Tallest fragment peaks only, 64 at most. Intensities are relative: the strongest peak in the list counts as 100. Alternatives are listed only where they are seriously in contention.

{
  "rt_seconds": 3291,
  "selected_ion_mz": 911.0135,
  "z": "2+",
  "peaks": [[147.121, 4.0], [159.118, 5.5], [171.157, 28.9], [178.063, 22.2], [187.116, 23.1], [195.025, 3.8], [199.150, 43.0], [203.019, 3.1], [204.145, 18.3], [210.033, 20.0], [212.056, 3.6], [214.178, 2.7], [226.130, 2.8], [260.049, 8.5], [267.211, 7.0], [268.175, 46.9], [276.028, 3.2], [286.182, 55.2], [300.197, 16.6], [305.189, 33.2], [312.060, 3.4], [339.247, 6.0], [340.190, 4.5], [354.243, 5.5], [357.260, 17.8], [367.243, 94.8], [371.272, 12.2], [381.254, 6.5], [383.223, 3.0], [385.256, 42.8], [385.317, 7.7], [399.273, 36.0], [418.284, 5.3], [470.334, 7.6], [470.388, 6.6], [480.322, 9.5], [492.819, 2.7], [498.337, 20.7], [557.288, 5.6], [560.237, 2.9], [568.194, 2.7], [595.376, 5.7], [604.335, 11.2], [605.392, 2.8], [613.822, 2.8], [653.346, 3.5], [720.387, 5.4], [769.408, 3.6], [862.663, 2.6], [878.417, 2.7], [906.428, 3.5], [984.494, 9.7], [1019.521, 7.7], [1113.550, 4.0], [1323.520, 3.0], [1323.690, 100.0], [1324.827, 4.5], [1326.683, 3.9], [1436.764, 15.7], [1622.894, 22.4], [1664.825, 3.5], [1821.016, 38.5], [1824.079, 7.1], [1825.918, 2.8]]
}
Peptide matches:
- VVSVLPIEHQDWLTGK - 99%
Chemical formula: C84H133N21O24 | Calculated monoisotopic mass: 1819.9832 Da | Precursor mass error: +16.0 ppm | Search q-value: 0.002 | Precursor neutral mass: 1820.012 Da | Residues whose order the peaks leave open: H9-D11
Fragment annotation: 147.121 = y1 | 171.157 = a2 | 187.116 = y2-NH3 | 199.150 = b2 | 204.145 = y2 | 268.175 = b3-H2O | 286.182 = b3 | 300.197 = int SVL | 305.189 = y3 | 340.190 = int PIE | 357.260 = a4 | 367.243 = b4-H2O | 385.256 = b4 | 399.273 = int VSVL | 418.284 = y4 | 470.334 = a5 | 480.322 = b5-H2O | 498.337 = b5 | 557.288 = y9^2 | 595.376 = b6 | 604.335 = y5 | 613.822 = y10^2 | 653.346 = y11-H2O^2 | 984.494 = y8 | 1113.550 = y9 | 1323.690 = y11 | 1436.764 = y12 | 1622.894 = y14 | 1821.016 = precursor

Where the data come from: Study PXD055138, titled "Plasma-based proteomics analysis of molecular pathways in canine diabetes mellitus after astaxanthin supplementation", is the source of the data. The sample originates from Canis lupus familiaris. Sample conditions: material: blood plasma (pooled within group); health: diabetes mellitus; time: day 0; method: nano-LC C18, positive mode, Q-TOF compact, label-free. Proteins were digested with trypsin.